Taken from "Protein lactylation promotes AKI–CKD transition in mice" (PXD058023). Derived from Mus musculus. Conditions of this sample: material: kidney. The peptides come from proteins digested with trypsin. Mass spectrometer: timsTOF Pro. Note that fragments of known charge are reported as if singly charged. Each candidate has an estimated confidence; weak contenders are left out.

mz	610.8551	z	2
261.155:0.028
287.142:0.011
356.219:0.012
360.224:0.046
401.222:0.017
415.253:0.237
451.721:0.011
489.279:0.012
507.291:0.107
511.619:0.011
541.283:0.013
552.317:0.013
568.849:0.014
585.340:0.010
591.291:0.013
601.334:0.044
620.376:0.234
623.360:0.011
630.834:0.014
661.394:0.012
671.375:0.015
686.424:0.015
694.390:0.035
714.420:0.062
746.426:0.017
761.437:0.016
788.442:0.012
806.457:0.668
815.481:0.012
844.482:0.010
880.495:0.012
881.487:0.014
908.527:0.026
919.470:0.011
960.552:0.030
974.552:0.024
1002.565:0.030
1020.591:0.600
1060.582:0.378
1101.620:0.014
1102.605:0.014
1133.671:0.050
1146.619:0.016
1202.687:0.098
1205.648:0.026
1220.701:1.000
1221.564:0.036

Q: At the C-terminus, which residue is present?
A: Lysine [K].

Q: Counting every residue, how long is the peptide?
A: A total of 10 residues.

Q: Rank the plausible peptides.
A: {"SLK[hydroxyisobutyryl]WIFVGGK": "fairly high, 90%"}

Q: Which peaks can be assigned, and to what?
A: y3 (261.155), y4 (360.224), b3 (415.253), y5 (507.291), b4 (601.334), y6 (620.376), a5 (686.424), b5 (714.420), y7 (806.457), b7 (960.552), y8 (1020.591), y9 (1133.671), precursor (1220.701)

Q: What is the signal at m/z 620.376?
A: m/z 620.376 is y6: the last 6 residues (IFVGGK), charge 1+.

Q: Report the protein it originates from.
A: ATPase GET3 (Get3, O54984), residues 36 to 45.